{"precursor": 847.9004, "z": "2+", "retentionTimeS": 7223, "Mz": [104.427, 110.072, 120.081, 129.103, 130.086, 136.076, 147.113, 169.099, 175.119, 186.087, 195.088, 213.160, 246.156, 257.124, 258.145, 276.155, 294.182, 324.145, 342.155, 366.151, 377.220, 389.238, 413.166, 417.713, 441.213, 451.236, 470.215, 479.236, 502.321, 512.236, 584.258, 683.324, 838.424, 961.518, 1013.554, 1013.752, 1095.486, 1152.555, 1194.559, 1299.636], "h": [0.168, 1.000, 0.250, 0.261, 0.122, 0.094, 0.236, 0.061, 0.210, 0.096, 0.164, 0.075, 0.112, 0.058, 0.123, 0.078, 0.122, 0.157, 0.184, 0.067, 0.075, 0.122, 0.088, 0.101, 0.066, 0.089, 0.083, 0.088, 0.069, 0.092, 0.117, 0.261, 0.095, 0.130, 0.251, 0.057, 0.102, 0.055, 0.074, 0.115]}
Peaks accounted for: {"imm. H": 110.072, "imm. F": 120.081, "y1-H2O": 129.103, "y1-NH3": 130.086, "y1": 147.113, "b2": 195.088, "internal SVA": 258.145, "y2": 294.182, "b4": 366.151, "y3-CH4SO": 377.220, "y3": 441.213, "b5": 479.236}
Shortlist:
1. HGGNLGQEGSVAFM[Oxidation]FK - 90%
Modified residues: oxidation on M14; Molecular formula: C74H111N21O23S; Mass error: -1.2 ppm; Explained intensity: 45%; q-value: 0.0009; Source protein: Probable transcriptional regulatory protein BB1871 (BB1871, Q7WL78); Observed mass: 1693.786 Da
Further peaks fit a co-eluting peptide: GFHQNVPAEDVIIEK, 2+, precursor 848.44. Ions: y2 276.155, b3 342.155, y3 389.238, b4 470.215, y4 502.321, b5 584.258, b6 683.324, y9 1013.554, b10 1095.486, b11 1194.559

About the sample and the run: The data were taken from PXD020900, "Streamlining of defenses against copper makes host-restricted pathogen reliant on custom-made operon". The sample comes from Bordetella bronchiseptica. Sample details: material: cells; medium: Stainer-Scholte medium. Protein cleavage by trypsin. The measurements were made on Q Exactive.